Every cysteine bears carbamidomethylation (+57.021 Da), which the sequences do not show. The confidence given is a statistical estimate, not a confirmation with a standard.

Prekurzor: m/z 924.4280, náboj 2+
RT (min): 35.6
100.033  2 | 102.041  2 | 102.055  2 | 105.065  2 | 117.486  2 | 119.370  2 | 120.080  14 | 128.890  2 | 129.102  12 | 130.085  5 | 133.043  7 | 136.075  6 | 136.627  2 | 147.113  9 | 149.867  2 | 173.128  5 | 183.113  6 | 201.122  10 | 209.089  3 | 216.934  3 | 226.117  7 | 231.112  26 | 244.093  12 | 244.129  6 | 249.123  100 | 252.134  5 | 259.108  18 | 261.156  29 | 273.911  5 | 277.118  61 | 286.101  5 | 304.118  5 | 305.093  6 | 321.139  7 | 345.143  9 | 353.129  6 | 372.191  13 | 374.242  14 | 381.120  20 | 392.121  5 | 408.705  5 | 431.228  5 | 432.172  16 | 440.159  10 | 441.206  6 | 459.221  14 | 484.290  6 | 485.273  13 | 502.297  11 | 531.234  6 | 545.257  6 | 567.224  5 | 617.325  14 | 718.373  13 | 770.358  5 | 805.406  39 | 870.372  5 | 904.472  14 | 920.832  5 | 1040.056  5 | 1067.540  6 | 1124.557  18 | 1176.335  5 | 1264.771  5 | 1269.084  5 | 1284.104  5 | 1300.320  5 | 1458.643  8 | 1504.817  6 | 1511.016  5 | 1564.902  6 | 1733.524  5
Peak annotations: 147.113 (y_1); 261.156 (y_2); 374.242 (y_3); 502.297 (y_4); 617.325 (y_5); 718.373 (y_6); 805.406 (y_7); 904.472 (y_8); 1067.540 (y_9); 1124.557 (y_10); 1458.643 (y_13); 277.118 (b_2); 129.102 (y_1-18); 130.085 (y_1-17); 244.129 (y_2-17); 484.290 (y_4-18); 485.273 (y_4-17); 259.108 (b_2-18); 372.191 (b_3-18); 459.221 (b_4-18); 102.055 (a_1); 249.123 (a_2); 173.128 (int. LS-28); 183.113 (int. LS-18); 201.122 (int. LS); 244.093 (int. DQ); 305.093 (int. SCG); 345.143 (int. TDQ); 381.120 (int. CGY); 392.121 (int. SSCG); 432.172 (int. STDQ); 120.080 (F immonium); 133.043 (C(cam) immonium); 136.075 (Y immonium)
Interpretation: EFLSSCGYVSTDQLNK (firm, 99%)
Formula: C79H122N20O29S
Monoisotopic mass: 1846.8407 Da
Precursor error: +0.4 ppm
Intensity explained: 73%
Backbone bonds with an ion: 12 of 15
Observed mass: 1846.841 Da

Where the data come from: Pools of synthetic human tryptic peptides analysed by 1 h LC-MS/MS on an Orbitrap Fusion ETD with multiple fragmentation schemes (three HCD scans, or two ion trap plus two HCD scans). Recorded for this sample: run type: standard. MS2 fragmentation method: HCD. These are synthetic peptides, not a digest.